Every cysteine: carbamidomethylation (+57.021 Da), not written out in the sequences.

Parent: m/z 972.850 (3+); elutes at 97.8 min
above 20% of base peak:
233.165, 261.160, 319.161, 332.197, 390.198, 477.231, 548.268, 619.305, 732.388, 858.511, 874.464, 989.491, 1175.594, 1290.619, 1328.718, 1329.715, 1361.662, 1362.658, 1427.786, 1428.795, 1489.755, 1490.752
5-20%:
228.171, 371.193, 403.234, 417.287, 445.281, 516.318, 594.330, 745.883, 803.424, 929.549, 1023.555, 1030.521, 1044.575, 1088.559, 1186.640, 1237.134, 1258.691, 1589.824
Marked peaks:
319.161,y3
390.198,y4
477.231,y5
548.268,y6
619.305,y7
732.388,y8
803.424,y9
874.464,y10
989.491,y11
1088.559,y12
1175.594,y13
1290.619,y14
1361.662,y15
1489.755,y16
261.160,b2
332.197,b3
445.281,b4
516.318,b5
858.511,b8
929.549,b9
1044.575,b10
1186.640,b12
1328.718,b14
1427.786,b15
233.165,a2
417.287,a4
228.171,int(KV)
371.193,int(ALAD)
1329.715,b14 iso1
1362.658,y15 iso1
1428.795,b15 iso1
1490.752,y16 iso1
Assignment: FIALADKVADAAAAVKADSVDAALAASAGDK [99%]
Intensity explained: 91%
Cleavages seen: 23 of 30
Observed mass: 2915.528 Da
Stretches of unproven order: F1-I2, D6-V8, G29-K31

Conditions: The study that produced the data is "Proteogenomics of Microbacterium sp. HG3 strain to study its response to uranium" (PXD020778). Sample: Microbacterium sp. Sample details: strain: HG3. The digesting enzyme was trypsin. MS used: Q Exactive HF.